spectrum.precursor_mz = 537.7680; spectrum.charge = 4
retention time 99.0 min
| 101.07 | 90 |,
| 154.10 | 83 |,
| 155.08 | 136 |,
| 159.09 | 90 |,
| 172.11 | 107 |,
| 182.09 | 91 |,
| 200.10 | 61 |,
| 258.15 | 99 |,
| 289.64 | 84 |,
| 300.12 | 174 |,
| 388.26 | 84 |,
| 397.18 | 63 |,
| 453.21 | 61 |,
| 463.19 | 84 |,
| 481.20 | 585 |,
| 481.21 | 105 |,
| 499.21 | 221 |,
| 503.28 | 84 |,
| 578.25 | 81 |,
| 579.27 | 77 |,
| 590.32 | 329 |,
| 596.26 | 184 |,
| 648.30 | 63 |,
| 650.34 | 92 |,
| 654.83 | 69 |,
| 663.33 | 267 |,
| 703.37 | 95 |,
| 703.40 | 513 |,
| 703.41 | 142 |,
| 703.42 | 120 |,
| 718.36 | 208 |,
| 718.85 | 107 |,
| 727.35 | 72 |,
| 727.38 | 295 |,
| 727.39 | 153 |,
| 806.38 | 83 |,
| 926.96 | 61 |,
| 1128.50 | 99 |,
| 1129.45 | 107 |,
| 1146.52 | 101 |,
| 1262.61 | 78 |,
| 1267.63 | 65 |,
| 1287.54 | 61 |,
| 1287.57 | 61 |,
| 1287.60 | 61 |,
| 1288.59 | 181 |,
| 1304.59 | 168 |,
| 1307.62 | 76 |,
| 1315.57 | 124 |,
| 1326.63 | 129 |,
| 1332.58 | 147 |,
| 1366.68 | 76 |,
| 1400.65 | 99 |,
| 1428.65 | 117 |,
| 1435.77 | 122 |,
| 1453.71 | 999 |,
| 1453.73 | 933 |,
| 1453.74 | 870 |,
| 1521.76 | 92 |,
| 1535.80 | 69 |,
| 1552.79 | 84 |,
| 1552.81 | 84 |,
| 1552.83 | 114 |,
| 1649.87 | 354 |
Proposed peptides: no confident match
Neutral mass: 2147.043 Da

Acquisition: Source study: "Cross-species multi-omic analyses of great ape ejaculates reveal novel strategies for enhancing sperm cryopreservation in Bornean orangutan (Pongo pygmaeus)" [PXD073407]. The study covers Pan troglodytes and Pongo pygmaeus. Sample conditions: material: sperm cells. Proteolysis was carried out with trypsin. Note that the instrument was Orbitrap Fusion.